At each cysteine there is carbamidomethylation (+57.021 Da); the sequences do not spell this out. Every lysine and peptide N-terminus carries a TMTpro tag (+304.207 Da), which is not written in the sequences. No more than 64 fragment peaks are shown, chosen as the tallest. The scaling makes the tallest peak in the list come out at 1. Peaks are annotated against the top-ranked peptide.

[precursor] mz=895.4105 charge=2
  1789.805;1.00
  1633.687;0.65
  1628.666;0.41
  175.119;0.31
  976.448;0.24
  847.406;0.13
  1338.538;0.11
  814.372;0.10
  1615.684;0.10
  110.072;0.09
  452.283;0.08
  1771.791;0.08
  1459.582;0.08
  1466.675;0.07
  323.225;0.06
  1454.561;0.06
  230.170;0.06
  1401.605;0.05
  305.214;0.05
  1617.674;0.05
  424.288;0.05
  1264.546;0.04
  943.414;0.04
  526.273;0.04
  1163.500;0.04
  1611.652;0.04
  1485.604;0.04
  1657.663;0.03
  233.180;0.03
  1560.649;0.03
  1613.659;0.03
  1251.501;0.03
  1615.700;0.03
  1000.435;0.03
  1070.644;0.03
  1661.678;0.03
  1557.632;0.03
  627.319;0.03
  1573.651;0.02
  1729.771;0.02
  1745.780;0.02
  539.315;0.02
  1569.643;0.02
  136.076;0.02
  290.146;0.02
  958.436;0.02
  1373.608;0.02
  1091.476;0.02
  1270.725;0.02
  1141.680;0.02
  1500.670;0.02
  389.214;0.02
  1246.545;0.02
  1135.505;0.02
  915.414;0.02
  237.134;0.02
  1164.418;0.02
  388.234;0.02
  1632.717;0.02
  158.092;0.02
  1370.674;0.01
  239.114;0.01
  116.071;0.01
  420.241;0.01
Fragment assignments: 175.119: y(1); 290.146: y(2); 389.214: y(3); 526.273: y(4); 627.319: y(5); 847.406: y(7); 976.448: y(8); 1091.476: y(9); 1251.501: y(10); 1338.538: y(11); 452.283: b(1); 539.315: b(2); 814.372: b(4); 943.414: b(5); 1000.435: b(6); 1163.500: b(7); 1264.546: b(8); 1401.605: b(9); 1500.670: b(10); 1615.700: b(11); 158.092: y(1)-NH3; 958.436: y(8)-H2O; 1246.545: b(8)-H2O; 424.288: a(1); 915.414: a(5); 1135.505: a(7); 1373.608: a(9); 1789.805: p; 110.072: H immonium; 136.076: Y immonium; 305.214: intact tag
Sequences that fit:
  FSCDEGYTHVDR (very strong, 99%)
Explained intensity: 56% | Bond coverage: 11 of 11 | Measured neutral mass: 1788.806 Da | Order taken from the database: none

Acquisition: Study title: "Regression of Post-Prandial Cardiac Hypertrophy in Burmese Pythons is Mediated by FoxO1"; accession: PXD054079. The sample was sourced from Python bivittatus. Experimental condition: material: heart ventricle tissue; mixed: pooled feeding timepoints (TMT multiplex). Protein cleavage by trypsin. Acquisition was done on Q Exactive HF-X. These are deconvoluted peaks, so an ion of higher charge, the precursor included, can appear at its 1+ m/z.